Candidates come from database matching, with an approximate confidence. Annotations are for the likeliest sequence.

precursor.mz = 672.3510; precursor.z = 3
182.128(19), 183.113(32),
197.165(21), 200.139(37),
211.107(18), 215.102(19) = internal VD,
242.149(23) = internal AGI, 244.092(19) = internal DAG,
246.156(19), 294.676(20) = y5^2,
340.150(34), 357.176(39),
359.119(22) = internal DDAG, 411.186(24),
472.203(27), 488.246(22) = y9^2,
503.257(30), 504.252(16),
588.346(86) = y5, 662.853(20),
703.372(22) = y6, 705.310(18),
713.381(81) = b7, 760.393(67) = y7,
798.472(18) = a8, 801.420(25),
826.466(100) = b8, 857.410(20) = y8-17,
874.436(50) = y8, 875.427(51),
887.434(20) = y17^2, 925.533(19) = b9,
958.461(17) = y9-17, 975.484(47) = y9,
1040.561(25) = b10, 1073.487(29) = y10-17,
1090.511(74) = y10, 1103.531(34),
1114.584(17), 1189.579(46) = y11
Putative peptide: KLLDDAGIVDTNGDGVREK
Certainty: secure, 99%
Other contenders: nothing close
Bonds covered: 9 of 18
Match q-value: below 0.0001
From protein: Peptide/opine/nickel uptake family ABC transporter, periplasmic substrate-binding protein (SPO2814, Q5LPN4)
Protein positions: 377-395
Protein's organism: Ruegeria pomeroyi
Probable co-eluting peptide: QVEALNALGNGAGK [z=2] - b3 357.176, y6 503.257, y9 801.420, y12 1114.584

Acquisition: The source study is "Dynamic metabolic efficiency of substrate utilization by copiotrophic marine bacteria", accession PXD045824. Organisms in this study: Alteromonas macleodii and Ruegeria pomeroyi DSS-3. Sample conditions: strain: DSS-3; material: cells; medium: acetate. Digestion: trypsin. Instrument | Orbitrap Fusion.